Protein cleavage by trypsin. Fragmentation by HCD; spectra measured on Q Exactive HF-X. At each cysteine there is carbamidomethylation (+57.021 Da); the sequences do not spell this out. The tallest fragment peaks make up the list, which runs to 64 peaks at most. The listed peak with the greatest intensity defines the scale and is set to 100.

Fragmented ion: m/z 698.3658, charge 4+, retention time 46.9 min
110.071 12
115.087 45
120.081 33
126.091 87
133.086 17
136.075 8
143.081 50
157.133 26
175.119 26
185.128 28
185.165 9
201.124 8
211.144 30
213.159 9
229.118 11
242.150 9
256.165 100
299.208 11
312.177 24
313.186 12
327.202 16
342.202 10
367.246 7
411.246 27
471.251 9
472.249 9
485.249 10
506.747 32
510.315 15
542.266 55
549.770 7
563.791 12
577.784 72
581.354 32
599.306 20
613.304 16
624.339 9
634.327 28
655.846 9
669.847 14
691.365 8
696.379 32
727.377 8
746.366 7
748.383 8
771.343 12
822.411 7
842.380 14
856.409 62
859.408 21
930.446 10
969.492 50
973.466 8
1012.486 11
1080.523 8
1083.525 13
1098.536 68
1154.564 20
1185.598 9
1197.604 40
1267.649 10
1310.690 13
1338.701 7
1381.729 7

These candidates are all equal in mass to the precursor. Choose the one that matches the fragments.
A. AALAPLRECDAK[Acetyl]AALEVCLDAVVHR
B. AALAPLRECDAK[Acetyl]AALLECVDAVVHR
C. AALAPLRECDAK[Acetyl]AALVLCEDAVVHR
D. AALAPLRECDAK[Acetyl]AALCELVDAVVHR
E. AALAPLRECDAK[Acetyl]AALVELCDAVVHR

Candidate E, AALAPLRECDAK[Acetyl]AALVELCDAVVHR. Compare the matched b and y ions: 19 for A, 17 for B, 19 for C, 17 for D and 21 for E.

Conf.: near certain, 98%
Peak assignments:
* 110.071 = imm(H)
* 115.087 = a2
* 126.091 = imm(K(ac)-NH3)
* 143.081 = b2
* 157.133 = int AL-CO
* 175.119 = y1
* 185.128 = int AL
* 185.165 = int LV-CO
* 201.124 = int VE-CO
* 211.144 = int PL
* 213.159 = int LV
* 229.118 = int VE
* 242.150 = int AK[Acetyl]
* 256.165 = b3
* 299.208 = a4
* 312.177 = y2
* 313.186 = int AK[Acetyl]A
* 327.202 = b4
* 342.202 = int LVE
* 367.246 = int PLR
* 411.246 = y3
* 485.249 = y8^2
* 510.315 = y4
* 549.770 = y9^2
* 581.354 = y5
* 599.306 = y10^2
* 655.846 = y11^2
* 669.847 = b12^2
* 691.365 = y12^2
* 696.379 = y6
* 771.343 = int PLRECD
* 856.409 = y7
* 969.492 = y8
* 1080.523 = b10-NH3
* 1098.536 = y9
* 1197.604 = y10
* 1310.690 = y11
* 1381.729 = y12